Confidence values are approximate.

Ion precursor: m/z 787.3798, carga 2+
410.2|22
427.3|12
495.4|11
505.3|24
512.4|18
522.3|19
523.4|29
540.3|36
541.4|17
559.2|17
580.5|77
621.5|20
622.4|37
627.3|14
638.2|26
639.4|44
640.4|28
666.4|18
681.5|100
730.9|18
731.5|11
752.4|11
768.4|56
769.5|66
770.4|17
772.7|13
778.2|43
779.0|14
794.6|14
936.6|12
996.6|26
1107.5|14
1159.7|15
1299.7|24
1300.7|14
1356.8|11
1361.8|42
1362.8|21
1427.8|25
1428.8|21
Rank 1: IVSDYSDRFSEGAK
Confidence: 0.99
PTMs: none | Formula: C68H104N18O25 | Mass error: +1.9 ppm | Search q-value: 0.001 | Termini: one end was not made by the enzyme | Residues the ladder does not order: S3-D4, S6-D7, F9-E11
Fragment matches:
ion	m/z
y7+	794.6
y9+	996.6
y10+	1159.7
y10++	580.5
y12+	1361.8
y12++	681.5
y13++	730.9
b8+	936.6
b11+	1299.7
b12+	1356.8
b13+	1427.8
y6-NH3+	621.5
a7+	752.4
y6+ or y11++	638.2
prec-H2O++	778.2
b11+ isotope	1300.7
y12+ isotope	1362.8
b13+ isotope	1428.8

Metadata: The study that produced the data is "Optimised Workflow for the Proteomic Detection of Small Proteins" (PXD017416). organism=Bacillus subtilis subsp. subtilis str. 168. Experimental condition: strain: 168 trp+; material: cells (intracellular proteins); extract: Lys-C digest; method: LTQ Orbitrap Elite, CID. The data were collected using CID fragmentation. The fragment scans are low resolution (about ±0.5 m/z).